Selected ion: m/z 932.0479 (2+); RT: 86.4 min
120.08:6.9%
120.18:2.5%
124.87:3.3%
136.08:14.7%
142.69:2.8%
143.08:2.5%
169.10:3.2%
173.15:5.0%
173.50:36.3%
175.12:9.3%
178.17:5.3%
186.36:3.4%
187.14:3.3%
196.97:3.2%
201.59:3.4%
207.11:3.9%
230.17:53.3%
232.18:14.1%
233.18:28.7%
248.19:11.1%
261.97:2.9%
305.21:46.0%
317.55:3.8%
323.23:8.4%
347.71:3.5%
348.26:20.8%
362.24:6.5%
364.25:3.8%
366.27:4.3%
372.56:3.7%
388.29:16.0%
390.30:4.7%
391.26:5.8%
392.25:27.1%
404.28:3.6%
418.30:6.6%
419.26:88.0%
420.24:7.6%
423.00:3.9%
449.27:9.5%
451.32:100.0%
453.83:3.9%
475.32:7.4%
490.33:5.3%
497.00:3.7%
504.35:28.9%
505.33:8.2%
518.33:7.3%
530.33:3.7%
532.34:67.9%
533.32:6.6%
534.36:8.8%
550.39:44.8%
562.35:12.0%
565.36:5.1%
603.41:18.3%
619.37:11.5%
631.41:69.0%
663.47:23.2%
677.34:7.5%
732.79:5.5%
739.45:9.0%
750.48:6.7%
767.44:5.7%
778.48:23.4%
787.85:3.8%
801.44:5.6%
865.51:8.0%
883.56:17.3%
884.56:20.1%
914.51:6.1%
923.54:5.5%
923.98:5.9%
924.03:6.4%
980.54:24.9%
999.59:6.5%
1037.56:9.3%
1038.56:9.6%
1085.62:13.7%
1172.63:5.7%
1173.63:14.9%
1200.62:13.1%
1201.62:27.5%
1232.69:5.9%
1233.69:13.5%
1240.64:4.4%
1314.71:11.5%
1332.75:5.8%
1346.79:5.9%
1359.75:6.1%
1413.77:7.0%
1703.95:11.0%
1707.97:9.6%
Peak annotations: 451.32 y1, 550.39 y2, 663.47 y3, 883.56 y5, 1085.62 y7, 1232.69 y8, 419.26 b1, 532.34 b2, 631.41 b3, 778.48 b4, 865.51 b5, 980.54 b6, 1037.56 b7, 1200.62 b8, 391.26 a1, 504.35 a2, 603.41 a3, 750.48 a4, 1172.63 a8, 120.08 imm(F), 136.08 imm(Y), 305.21 intact tag, 1038.56 b7 iso1
Rank 1: [+304.2071]-NLVFSDGYIVK[+304.2071] (confidence 99%)
Mods: a TMTpro tag on the N-terminus and a TMTpro tag on K11 | Precursor mass error: +0.7 ppm | Taxon: Rattus norvegicus

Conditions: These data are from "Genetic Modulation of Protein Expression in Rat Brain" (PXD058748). The material is from Rattus norvegicus. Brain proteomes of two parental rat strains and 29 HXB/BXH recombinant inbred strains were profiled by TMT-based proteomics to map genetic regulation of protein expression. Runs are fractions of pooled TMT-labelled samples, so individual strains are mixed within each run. The proteins underwent trypsin digestion. Instrument and fragmentation method: Orbitrap Fusion, HCD.